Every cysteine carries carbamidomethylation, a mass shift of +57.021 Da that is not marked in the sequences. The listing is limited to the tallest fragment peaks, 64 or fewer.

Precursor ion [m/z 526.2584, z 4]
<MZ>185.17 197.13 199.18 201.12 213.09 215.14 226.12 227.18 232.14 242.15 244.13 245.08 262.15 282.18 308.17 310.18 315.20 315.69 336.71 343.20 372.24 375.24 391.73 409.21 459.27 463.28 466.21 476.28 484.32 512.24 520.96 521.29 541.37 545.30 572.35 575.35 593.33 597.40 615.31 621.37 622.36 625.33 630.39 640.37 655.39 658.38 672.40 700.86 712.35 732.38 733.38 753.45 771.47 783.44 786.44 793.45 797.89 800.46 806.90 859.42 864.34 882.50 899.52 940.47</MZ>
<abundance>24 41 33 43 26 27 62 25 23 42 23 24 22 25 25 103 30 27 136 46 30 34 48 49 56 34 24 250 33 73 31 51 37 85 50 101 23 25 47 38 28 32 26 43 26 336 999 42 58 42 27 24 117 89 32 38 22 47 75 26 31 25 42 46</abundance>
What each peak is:
| m/z | ion |
|---|---|
| 310.18 | y2 +YK |
| 512.24 | y4 +SD |
| 625.33 | y5 +L |
| 712.35 | y6 +S |
| 940.47 | y8 +DI |
| 700.86 | y12++ |
| 806.90 | y14++ +PD |
| 244.13 | b3 +ATA |
| 343.20 | b4 +V |
| 797.89 | y14-H2O++ |
| 226.12 | b3-H2O |
| 315.20 | a4 |
Candidate peptides:
#1 ATAVM[Oxidation]PDGQFKDISLSDYK | 90%
PTMs: oxidation on M5 | Elemental formula: C92H144N22O32S | Calculated mass: 2101.0038 Da | Precursor error: +0.3 ppm | Intensity explained: 15% | Bond coverage: 9 of 18 | From protein: Peroxiredoxin-1 (PRDX1, Q06830) | Protein positions: 17-35 | Organism: Homo sapiens | Observed mass: 2101.004 Da

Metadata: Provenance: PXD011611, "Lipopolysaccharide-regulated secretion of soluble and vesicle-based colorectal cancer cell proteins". Sample: Homo sapiens. Conditioned medium collected after 18 h ± LPS, concentrated, ultracentrifuged into EV pellet and soluble fraction; SDS-PAGE, lanes cut in 3 slices, in-gel trypsin digestion; nanoLC C18 60 min gradient, Q Exactive top-10 HCD DDA. Experimental condition: health: colorectal cancer. Proteins were digested with trypsin. Mass spectrometer Q Exactive, fragmentation HCD.